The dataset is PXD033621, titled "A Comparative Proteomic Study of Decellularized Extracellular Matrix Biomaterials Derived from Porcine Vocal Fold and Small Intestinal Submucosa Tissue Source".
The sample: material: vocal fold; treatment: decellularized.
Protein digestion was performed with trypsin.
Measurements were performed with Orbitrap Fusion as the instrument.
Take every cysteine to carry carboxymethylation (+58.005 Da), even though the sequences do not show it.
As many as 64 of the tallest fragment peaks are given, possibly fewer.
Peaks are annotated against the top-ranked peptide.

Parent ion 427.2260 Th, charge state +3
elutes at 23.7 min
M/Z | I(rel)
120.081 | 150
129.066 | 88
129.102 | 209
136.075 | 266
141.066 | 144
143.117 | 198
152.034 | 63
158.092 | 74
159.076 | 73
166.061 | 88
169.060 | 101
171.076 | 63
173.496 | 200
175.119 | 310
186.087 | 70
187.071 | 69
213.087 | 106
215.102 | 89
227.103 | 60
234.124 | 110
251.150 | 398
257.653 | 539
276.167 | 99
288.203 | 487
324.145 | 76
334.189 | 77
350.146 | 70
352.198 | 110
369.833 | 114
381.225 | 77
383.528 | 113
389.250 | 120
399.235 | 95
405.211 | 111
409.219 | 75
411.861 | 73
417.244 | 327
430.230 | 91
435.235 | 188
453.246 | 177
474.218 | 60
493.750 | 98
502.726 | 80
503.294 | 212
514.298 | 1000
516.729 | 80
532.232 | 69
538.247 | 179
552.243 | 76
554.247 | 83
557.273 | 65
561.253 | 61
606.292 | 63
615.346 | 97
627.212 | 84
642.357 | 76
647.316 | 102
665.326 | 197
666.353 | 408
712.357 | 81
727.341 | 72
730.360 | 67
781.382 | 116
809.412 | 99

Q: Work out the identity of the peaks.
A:
ion	m/z
y1-NH3+	158.092
y1+	175.119
internal PD	213.087
internal PE	227.103
b2+	251.150
y4++	257.653
y2+	288.203
b3-H2O+	334.189
b3+	352.198
y3-H2O+	399.235
y7-H2O++	405.211
y3+	417.244
b4-H2O+	435.235
b4+	453.246
y4+	514.298
y5+	615.346
b6-H2O+	647.316
b6+	665.326
y6-H2O+	712.357
y7-H2O+	809.412

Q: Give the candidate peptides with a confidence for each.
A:
- IHTTPDTPEIR, 99%

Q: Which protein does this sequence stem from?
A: Nebulin isoform 3 (A0A481BBQ7), residues 5005 to 5015; it is shared, with other genes numbering 83.

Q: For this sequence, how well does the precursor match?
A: Computed m/z 427.2262, giving -0.5 ppm error.